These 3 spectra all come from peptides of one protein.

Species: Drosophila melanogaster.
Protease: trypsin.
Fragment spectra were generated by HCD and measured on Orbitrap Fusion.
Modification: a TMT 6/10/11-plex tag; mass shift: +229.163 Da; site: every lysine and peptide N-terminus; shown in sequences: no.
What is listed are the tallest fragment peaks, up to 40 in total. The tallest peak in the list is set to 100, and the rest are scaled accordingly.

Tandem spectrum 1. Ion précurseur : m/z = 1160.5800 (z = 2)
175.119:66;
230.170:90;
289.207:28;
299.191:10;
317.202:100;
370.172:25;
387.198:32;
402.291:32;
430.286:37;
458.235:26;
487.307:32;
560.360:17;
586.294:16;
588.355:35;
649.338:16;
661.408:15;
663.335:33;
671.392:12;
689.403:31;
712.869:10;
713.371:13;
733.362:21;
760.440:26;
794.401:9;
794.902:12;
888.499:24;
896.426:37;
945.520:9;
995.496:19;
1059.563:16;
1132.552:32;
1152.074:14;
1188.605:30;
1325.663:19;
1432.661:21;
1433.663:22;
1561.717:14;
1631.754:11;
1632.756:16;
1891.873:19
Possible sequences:
1. SIGTTAQGNEHVYFQAPDR (99%)
Peak identities:
mz,ion
175.119,y1
230.170,whole tag
289.207,a1
317.202,b1
370.172,y3-NH3
387.198,y3
402.291,a2
430.286,b2
458.235,y4
487.307,b3
560.360,a4
586.294,y5
588.355,b4
661.408,a5
663.335,b11++
671.392,b5-H2O
689.403,b5
712.869,b12++
713.371,b12++ isotope
733.362,y6
760.440,b6
794.401,b13++
794.902,b13++ isotope
888.499,b7
896.426,y7
945.520,b8
995.496,y8
1059.563,b9
1132.552,y9
1152.074,parent-NH3++
1188.605,b10
1325.663,b11
1432.661,y12
1433.663,y12 isotope
1631.754,y14
1632.756,y14 isotope

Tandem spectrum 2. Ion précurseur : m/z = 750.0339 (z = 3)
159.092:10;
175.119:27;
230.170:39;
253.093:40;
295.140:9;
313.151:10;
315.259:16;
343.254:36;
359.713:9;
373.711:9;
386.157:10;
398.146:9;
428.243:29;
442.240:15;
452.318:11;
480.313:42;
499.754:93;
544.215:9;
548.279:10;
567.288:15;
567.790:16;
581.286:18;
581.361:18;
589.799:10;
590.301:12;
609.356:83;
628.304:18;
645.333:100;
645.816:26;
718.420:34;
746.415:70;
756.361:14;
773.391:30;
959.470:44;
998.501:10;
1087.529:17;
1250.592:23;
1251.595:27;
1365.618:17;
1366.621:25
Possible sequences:
1. LHEHHDYQWQPSQSAR (99%)
Peak identities:
mz,ion
159.092,Imm-W
175.119,y1
230.170,whole tag
253.093,internal HD
295.140,internal QPS-H2O
313.151,internal QPS
315.259,a1
343.254,b1
373.711,b4++
442.240,b5++
452.318,a2
480.313,b2
499.754,b6++
544.215,internal HDYQ
548.279,y5
581.286,b7++
581.361,a3
609.356,b3
628.304,y6-NH3
645.333,y6
718.420,a4
746.415,b4
756.361,y7-NH3
773.391,y7
959.470,y8
998.501,b6
1087.529,y9
1250.592,y10
1251.595,y10 isotope
1365.618,y11
1366.621,y11 isotope

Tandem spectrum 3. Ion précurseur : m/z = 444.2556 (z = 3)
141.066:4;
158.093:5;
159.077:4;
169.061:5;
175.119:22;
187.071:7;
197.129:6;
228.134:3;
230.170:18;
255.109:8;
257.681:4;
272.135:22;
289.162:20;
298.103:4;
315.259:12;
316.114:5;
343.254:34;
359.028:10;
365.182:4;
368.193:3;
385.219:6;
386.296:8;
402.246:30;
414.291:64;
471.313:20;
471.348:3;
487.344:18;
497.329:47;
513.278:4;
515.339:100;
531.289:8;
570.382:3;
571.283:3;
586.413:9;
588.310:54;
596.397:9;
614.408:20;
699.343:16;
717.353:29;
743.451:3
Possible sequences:
1. LATVEGEINR (99%)
Peak identities:
mz,ion
158.093,y1-NH3
159.077,internal EG-CO
169.061,internal EG-H2O
175.119,y1
187.071,internal EG
228.134,internal IN
230.170,whole tag
272.135,y2-NH3
289.162,y2
298.103,internal EGE-H2O
315.259,a1
316.114,internal EGE
343.254,b1
385.219,y3-NH3
386.296,a2
402.246,y3
414.291,b2
487.344,a3
497.329,b3-H2O
513.278,y4-H2O
515.339,b3
531.289,y4
571.283,y5-NH3
586.413,a4
588.310,y5
596.397,b4-H2O
614.408,b4
699.343,y6-H2O
717.353,y6
743.451,b5

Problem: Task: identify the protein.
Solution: Laminin subunit gamma-1 (LanB2, P15215).